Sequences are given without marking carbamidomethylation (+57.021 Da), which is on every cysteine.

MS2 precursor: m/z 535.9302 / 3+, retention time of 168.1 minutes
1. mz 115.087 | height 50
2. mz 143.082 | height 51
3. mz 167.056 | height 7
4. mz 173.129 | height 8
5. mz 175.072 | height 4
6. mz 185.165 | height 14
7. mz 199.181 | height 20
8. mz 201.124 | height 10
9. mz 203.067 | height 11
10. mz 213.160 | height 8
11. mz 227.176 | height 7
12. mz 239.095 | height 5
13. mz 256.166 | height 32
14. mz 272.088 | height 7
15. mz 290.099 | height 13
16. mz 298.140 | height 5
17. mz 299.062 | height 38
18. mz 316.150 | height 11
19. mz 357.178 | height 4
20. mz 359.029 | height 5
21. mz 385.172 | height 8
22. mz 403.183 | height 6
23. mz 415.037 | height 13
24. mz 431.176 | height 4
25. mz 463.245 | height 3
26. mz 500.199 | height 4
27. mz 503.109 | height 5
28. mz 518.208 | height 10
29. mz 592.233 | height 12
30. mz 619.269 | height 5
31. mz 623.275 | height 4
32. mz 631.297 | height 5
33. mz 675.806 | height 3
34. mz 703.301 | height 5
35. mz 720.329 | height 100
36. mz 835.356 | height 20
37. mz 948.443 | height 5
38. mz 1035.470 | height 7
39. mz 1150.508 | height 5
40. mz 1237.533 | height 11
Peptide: [+43.0058]-VLISDSLDPCCRK
Reliability: 99%
Lower-ranked matches: none
Modified residues: carbamylation on the N-terminus | Molecular formula: C65H112N20O23S2 | Theoretical neutral mass: 1604.7651 Da | Precursor error: +2.3 ppm | Share of listed intensity explained: 75% | Bond coverage: 10 of 12 | Source protein: D-3-phosphoglycerate dehydrogenase (PHGDH, O43175) | Residues: 9-21 | Organism: Homo sapiens | Neutral mass: 1604.769 Da | Residues the ladder does not order: C11-K13
Peak labels: {"a1": 115.087, "b1": 143.082, "int(IS-CO)": 173.129, "int(SD-CO)": 175.072, "int(LI-CO)": 199.181, "int(IS)": 201.124, "int(SD)": 203.067, "int(LI)": 227.176, "b2": 256.166, "int(SDS-H2O)": 272.088, "int(SDS)": 290.099, "int(ISD-H2O)": 298.140, "int(ISD)": 316.150, "int(ISDS)": 403.183, "int(DSLD)": 431.176, "y3": 463.245, "y10++": 619.269, "y4": 623.275, "y11++": 675.806, "y5-NH3": 703.301, "y5": 720.329, "y6": 835.356, "y7": 948.443, "y8": 1035.470, "y9": 1150.508, "y10": 1237.533}

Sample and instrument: The sample was prepared from Homo sapiens. Sample conditions: strain: HEK293T; material: cells; method: Q Exactive, data-dependent MS/MS. The proteins were cleaved with trypsin. The peptide ions were fragmented by HCD.